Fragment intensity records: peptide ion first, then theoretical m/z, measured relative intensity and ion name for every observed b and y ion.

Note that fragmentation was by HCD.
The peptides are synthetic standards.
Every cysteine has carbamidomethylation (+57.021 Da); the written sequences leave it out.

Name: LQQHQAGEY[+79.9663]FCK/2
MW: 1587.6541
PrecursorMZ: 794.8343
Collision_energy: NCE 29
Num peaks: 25
147.11 210 y1
242.15 460 b2
307.14 569 y2
370.21 290 b3
454.21 240 y3
507.27 340 b4
568.23 220 b9 2+
610.23 430 y9 2+
635.33 519 b5
641.77 30 b10 2+
674.26 250 y10 2+
697.24 300 y4
706.36 430 b6
738.29 40 y11 2+
763.38 50 b7
826.28 100 y5
883.31 709 y6
892.43 270 b8
954.34 999 y7
1082.40 110 y8
1135.46 280 b9
1219.46 739 y9
1282.53 390 b10
1347.52 40 y10
1442.56 120 b11

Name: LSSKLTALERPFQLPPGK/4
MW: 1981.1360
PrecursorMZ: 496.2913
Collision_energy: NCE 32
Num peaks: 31
147.11 150 y1
199.62 90 y4 2+
201.12 120 b2
204.13 60 y2
256.17 10 y5 2+
301.19 300 y3
351.21 10 b7 2+
398.24 999 y4
416.25 110 b4
442.26 40 y8 2+
485.28 10 y13 3+
491.28 20 b13 3+
511.32 90 y5
520.31 60 y9 2+
529.33 30 b5
550.33 20 b10 2+
565.67 130 y15 3+
584.83 200 y10 2+
594.68 110 y16 3+
623.69 649 y17 3+
641.37 250 y11 2+
672.39 150 b12 2+
676.89 210 y12 2+
701.42 90 b7
727.41 480 y13 2+
736.42 250 b13 2+
783.95 380 y14 2+
792.96 30 b14 2+
848.00 50 y15 2+
883.50 30 y8
891.52 10 y16 2+

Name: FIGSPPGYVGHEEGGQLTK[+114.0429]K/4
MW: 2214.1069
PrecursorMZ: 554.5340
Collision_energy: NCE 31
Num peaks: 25
147.11 30 y1
261.16 190 b2
302.19 20 y4 2+
318.18 40 b3
389.25 50 y2
405.21 60 b4
490.30 150 y3
502.27 30 b5
571.96 100 y15 3+
603.38 110 y4
604.31 999 y16 3+
620.82 20 y10 2+
621.30 20 b12 2+
656.34 30 b7
690.34 10 b19 3+
698.86 40 y12 2+
780.39 40 y13 2+
808.90 120 y14 2+
845.48 40 y7
857.43 400 y15 2+
905.96 120 y16 2+
949.47 20 y17 2+
974.53 30 y8
1103.57 20 y9
1297.65 10 y11

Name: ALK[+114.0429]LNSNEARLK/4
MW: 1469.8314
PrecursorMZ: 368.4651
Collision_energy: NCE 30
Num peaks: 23
147.11 290 y1
185.13 430 b2
214.14 100 b3 2+
244.17 210 y4 2+
260.20 80 y2
308.69 90 y5 2+
365.71 200 y6 2+
409.23 679 y7 2+
416.30 210 y3
427.27 659 b3
429.58 20 y10 3+
466.25 619 y8 2+
487.34 999 y4
522.79 440 y9 2+
528.28 60 b9 2+
540.35 90 b4
616.38 849 y5
643.86 20 y10 2+
730.42 460 y6
817.45 430 y7
931.50 240 y8
1044.58 70 y9
1055.55 20 b9

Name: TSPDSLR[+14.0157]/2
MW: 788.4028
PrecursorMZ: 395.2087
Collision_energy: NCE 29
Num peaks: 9
189.09 180 b2
189.13 50 y1
301.17 999 y5 2+
302.22 10 y2
344.68 40 y6 2+
389.25 210 y3
504.28 310 y4
601.33 639 y5
688.36 20 y6

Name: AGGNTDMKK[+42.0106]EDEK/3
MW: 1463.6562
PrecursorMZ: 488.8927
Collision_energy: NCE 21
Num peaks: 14
129.07 140 b2
186.09 20 b3
276.16 100 y2
300.13 20 b4
475.24 150 y7 2+
516.20 40 b6
520.22 20 y4
532.75 50 y8 2+
583.27 90 y9 2+
595.26 90 b11 2+
640.30 70 y10 2+
668.81 649 y11 2+
690.33 10 y5
697.32 999 y12 2+

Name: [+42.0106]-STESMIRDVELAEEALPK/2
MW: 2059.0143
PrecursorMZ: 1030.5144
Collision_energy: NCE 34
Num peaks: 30
147.11 110 y1
231.10 10 b2
244.17 999 y2
357.25 100 y3
360.14 20 b3
428.29 50 y4
447.17 40 b4
531.25 60 b9 2+
557.33 30 y5
578.21 30 b5
595.77 170 b10 2+
652.31 150 b11 2+
686.37 20 y6
687.83 130 b12 2+
691.30 30 b6
752.35 20 b13 2+
757.41 10 y7
847.40 30 b7
850.95 20 y15 2+
870.49 10 y8
962.42 40 b8
1061.49 80 b9
1098.60 10 y10
1190.54 260 b10
1303.62 130 b11
1374.66 90 b12
1503.70 60 b13
1632.74 60 b14
1703.78 90 b15
1816.86 140 b16

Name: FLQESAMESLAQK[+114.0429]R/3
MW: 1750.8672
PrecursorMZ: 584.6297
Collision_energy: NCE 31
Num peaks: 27
175.12 120 y1
261.16 220 b2
308.68 40 y4 2+
365.22 30 y5 2+
389.22 70 b3
408.74 50 y6 2+
417.26 140 y2
473.26 40 y7 2+
518.26 40 b4
538.78 80 y8 2+
545.32 380 y3
574.30 30 y9 2+
616.35 999 y4
617.81 60 y10 2+
676.33 100 b6
682.34 70 y11 2+
729.44 270 y5
746.36 140 y12 2+
802.91 50 y13 2+
807.37 60 b7
816.47 519 y6
936.41 30 b8
945.51 290 y7
1023.45 30 b9
1076.55 90 y8
1147.59 50 y9
1234.62 80 y10

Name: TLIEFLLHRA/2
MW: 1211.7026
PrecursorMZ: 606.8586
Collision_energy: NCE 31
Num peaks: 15
215.14 779 b2
246.16 100 y2
328.22 120 b3
378.73 100 y6 2+
383.21 260 y3
443.25 80 y7 2+
457.27 90 b4
496.30 310 y4
499.79 240 y8 2+
556.33 70 y9 2+
604.33 50 b5
609.38 380 y5
756.45 669 y6
885.49 999 y7
998.58 799 y8

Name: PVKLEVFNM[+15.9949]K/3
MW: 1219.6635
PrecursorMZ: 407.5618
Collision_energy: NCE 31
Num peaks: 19
147.11 480 y1
197.13 270 b2
278.13 110 y4 2+
284.18 80 b5 2+
294.15 350 y2
325.22 220 b3
333.71 160 b6 2+
407.25 150 b7 2+
408.19 589 y3
438.31 100 b4
464.27 70 b8 2+
512.78 230 y8 2+
555.26 999 y4
562.31 230 y9 2+
567.35 360 b5
654.33 260 y5
666.42 150 b6
783.37 160 y6
896.45 240 y7